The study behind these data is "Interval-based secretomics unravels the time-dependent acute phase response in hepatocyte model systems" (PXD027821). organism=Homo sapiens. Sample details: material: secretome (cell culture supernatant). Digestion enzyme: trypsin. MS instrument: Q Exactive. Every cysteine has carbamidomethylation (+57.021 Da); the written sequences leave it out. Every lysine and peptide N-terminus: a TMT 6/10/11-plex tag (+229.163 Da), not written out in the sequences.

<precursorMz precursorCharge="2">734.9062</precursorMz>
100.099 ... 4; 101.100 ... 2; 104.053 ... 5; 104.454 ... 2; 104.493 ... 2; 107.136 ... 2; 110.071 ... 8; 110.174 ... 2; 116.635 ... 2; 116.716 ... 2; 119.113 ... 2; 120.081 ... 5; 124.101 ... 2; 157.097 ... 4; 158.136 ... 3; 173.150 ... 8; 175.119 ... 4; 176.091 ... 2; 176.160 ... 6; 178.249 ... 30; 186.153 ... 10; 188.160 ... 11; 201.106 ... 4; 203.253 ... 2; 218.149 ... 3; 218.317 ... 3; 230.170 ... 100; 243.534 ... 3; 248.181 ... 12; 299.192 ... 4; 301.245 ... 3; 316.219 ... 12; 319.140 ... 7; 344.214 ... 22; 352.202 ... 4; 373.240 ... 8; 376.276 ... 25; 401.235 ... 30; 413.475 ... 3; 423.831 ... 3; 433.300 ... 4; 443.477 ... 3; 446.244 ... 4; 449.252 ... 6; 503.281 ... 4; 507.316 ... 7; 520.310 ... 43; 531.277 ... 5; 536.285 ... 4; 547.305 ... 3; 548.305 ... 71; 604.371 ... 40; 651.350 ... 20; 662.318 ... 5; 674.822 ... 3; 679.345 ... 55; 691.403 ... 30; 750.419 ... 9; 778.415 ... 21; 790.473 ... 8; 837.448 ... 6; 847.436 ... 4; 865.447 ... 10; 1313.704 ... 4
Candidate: NGFMVSPMK - 0.99
Modified residues: only the fixed ones
Bond coverage: 8 of 8
Taxon: Homo sapiens
Neutral mass: 1467.798 Da
Fragment assignments:
imm(M)	104.05
imm(F)	120.08
tag ion	230.17
a1	316.22
b1	344.21
a2	373.24
y1	376.28
b2	401.24
y2	507.32
a3	520.31
b3-NH3	531.28
b3	548.31
y3	604.37
a4	651.35
b4-NH3	662.32
b4	679.35
y4	691.40
a5	750.42
b5	778.42
y5	790.47
a6	837.45
b6-H2O	847.44
b6	865.45